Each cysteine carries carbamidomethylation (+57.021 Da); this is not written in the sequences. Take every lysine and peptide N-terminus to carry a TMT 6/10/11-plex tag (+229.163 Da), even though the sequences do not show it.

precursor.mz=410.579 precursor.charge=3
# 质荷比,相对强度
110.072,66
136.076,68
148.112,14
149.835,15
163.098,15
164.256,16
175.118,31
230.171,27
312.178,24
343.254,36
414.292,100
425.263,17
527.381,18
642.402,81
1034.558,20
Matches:
- LALDYLHR, 99%
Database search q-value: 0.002
Protein: Serine/threonine-protein kinase greatwall (MASTL, Q96GX5)
Species: Homo sapiens
Observed mass: 1228.715 Da
Marked peaks: 175.118 [y1] | 312.178 [y2] | 425.263 [y3] | 343.254 [b1] | 414.292 [b2] | 527.381 [b3] | 642.402 [b4] | 110.072 [imm. H] | 136.076 [imm. Y] | 230.171 [intact tag]

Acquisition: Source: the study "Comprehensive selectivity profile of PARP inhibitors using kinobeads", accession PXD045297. Organism: Homo sapiens. Lysate mix (HEK293, K-562, placenta, HepG2) incubated with kinobeads and inhibitor dose series (30 uM start, 5-fold dilution); TMT labelled, no offline fractionation, Orbitrap LC-MS/MS. The peptides result from digestion with trypsin.